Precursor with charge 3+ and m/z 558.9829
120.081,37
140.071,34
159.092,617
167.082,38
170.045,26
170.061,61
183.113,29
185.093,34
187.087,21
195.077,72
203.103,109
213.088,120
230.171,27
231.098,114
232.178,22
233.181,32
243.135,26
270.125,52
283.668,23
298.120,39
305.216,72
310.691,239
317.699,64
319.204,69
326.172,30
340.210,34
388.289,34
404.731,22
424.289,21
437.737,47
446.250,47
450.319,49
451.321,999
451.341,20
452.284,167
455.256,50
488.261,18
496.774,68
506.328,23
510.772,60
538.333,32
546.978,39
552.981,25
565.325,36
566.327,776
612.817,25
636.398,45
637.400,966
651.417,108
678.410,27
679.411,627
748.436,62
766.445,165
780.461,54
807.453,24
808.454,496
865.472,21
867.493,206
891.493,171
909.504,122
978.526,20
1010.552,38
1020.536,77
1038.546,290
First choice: (tmtpro)-FNLETEWK(tmtpro)
Chance of being right: 99%
Elemental formula: C66[13C]14H121N13[15N]4O21 | Calculated monoisotopic mass: 1673.9274 Da | Precursor error: -0.3 ppm | Cleavages seen: 7 of 7 | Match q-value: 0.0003 | Observed mass: 1673.927 Da
Fragment annotation: 451.321 -> y(1), 637.400 -> y(2), 566.327 -> b(2), 679.411 -> b(3), 159.092 -> immonium W, 808.454 -> b(4), 1038.546 -> b(6), 310.691 -> y(2)-17^2+, 867.493 -> y(4), 891.493 -> b(5)-18, 452.284 -> b(1), 766.445 -> y(3), 909.504 -> b(5), 213.088 -> internal ET-18, 231.098 -> internal ET, 203.103 -> internal ET-28, 651.417 -> a(3), 1020.536 -> b(6)-18, 305.216 -> whole tag, 319.204 -> y(2)^2+, 748.436 -> y(3)-18, 780.461 -> a(4), 1010.552 -> a(6), 120.081 -> immonium F, 538.333 -> a(2), 243.135 -> internal LE, 552.981 -> precursor-18^3+, 424.289 -> a(1), 978.526 -> y(5)-18

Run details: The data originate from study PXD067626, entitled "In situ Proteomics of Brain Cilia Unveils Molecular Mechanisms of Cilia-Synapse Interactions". Sample species: Mus musculus. Sample details: extract: streptavidin-enriched biotinylated proteins; fraction: fraction 7. The peptides result from digestion with trypsin. Fragmentation | HCD.